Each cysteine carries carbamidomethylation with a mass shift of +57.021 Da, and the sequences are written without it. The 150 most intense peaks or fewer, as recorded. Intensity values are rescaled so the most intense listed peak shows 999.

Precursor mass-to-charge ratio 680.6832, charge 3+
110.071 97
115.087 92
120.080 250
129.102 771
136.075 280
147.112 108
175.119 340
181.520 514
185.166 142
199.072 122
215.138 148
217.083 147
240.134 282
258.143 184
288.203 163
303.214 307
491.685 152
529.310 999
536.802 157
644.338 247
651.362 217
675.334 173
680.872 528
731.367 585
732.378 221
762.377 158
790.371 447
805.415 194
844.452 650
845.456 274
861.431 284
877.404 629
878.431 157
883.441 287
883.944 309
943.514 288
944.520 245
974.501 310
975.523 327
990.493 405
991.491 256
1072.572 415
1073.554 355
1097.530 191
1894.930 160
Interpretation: FKEISEAYEVLSDPEKR
Confidence: 98%
Competing matches: -
Modifications: none | Molecular formula: C91H142N22O31 | Theoretical neutral mass: 2039.0211 Da | Order not shown by the fragments: F1-A7, P14-E15
Assignments:
  120.080 imm(F)
  136.075 imm(Y)
  175.119 y1
  199.072 int. SE-H2O
  217.083 int. SE
  240.134 int. KE-H2O
  258.143 int. KE
  303.214 y2
  529.310 y4
  644.338 y5
  731.367 y6
  805.415 b7
  844.452 y7
  845.456 y7 isotope
  943.514 y8
  944.520 y8 isotope
  1072.572 y9
  1097.530 b9

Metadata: Organism of origin: Toxoplasma gondii ME49. Sample conditions: strain: ME49; extract: in-gel tryptic digest. Protease: trypsin. Measured on Orbitrap Eclipse.